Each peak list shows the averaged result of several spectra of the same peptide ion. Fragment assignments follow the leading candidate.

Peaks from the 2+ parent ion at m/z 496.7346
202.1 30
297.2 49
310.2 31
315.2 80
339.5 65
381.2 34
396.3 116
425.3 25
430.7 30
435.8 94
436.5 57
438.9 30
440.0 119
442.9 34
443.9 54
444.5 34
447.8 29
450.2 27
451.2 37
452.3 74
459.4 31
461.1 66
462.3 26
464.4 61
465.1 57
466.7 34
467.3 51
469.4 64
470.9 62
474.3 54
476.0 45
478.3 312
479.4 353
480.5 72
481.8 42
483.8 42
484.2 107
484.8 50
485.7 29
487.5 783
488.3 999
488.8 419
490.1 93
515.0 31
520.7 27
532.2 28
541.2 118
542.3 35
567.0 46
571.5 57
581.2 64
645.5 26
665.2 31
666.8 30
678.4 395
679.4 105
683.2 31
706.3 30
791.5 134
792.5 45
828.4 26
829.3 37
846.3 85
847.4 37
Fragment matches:
310.2,y2 +YK
381.2,y3 +A
541.2,y4 +C[+57.0215]
678.4,y5 +H
791.5,y6 +I
396.3,y6++
440.0,y7++ +S
202.1,b2 +NS
315.2,b3 +I
452.3,b4 +H
683.2,b6 +C[+57.0215]A
846.3,b7 +Y
297.2,b3-H2O
828.4,b7-H2O
829.3,b7-NH3
487.5,parent-H2O++
542.3,y4 iso1
679.4,y5 iso1
792.5,y6 iso1
847.4,b7 iso1
Peptide call: NSIHC[+57.0215]AYK
Posterior probability: 0.99
Also possible: none in contention
Calculated mass: 991.4546 Da
Share of listed intensity explained: 37%
Bonds covered: 7 of 7
From protein: Uncharacterized mitochondrial carrier C19G12.05 (SPAC19G12.05, O13844)
Species: Schizosaccharomyces pombe

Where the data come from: Origin (species): Schizosaccharomyces pombe. Spectra were acquired by CID fragmentation. Expect fragment mass errors of up to 0.5 m/z.